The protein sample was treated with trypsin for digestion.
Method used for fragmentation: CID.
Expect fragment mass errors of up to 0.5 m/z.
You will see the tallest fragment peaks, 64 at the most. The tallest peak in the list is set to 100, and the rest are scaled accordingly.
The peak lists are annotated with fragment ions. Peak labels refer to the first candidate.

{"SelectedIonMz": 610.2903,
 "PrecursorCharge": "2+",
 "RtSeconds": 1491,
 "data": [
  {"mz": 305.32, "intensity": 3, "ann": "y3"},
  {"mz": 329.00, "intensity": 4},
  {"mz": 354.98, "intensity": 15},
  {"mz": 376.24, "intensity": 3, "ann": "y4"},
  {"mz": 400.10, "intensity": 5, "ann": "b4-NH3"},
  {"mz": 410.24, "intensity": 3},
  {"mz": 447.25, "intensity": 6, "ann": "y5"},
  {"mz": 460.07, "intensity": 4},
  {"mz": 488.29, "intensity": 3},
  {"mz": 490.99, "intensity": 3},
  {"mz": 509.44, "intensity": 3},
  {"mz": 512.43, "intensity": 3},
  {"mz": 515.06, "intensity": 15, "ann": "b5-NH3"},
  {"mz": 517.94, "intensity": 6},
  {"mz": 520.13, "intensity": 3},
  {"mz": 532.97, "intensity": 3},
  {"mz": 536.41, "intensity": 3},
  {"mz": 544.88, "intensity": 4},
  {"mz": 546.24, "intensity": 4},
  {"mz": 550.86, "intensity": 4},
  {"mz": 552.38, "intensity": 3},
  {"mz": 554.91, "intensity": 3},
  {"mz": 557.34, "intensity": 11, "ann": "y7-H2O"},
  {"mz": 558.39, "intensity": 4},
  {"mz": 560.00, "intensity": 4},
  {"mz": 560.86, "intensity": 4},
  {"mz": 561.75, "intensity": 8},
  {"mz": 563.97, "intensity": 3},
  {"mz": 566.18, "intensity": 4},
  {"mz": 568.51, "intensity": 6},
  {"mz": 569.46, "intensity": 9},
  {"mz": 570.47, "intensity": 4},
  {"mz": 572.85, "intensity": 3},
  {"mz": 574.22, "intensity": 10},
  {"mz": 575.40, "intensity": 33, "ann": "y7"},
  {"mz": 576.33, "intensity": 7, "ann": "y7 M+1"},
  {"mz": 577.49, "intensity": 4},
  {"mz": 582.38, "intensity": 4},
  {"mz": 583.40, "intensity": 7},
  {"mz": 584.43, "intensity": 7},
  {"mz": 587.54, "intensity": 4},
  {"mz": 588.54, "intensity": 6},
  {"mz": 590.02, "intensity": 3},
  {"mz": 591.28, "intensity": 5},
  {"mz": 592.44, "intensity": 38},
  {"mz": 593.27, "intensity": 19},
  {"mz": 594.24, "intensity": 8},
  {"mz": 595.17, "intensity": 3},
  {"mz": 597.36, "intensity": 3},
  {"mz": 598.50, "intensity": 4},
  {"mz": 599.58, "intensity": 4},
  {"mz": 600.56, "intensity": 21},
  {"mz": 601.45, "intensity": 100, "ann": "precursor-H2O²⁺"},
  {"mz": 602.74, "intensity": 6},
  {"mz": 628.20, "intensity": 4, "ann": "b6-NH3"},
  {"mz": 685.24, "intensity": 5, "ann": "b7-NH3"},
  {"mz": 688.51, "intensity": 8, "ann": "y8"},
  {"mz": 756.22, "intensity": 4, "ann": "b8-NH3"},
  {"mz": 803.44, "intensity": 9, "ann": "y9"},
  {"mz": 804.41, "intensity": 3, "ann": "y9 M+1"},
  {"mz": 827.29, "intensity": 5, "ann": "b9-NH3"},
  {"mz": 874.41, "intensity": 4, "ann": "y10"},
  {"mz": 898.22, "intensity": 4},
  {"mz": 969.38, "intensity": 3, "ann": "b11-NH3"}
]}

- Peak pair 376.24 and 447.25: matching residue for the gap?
  The step is 71.01; alanine (A) has residue mass 71.04 and matches it.

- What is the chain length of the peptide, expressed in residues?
  Number of residues: 13.

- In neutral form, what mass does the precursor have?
  1218.566 Da = 2 × (m/z − 1.00728).

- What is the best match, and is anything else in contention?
    QGC[+57.0215]ADLGAAAASK - 99%

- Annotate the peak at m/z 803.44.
  The signal at m/z 803.44 is annotated y9: the last 9 residues (DLGAAAASK), charge 1+.

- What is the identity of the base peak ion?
  The peak at m/z 601.45 is the ion precursor-H2O²⁺, which here means the whole peptide after loss of water.

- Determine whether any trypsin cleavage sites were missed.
  None present.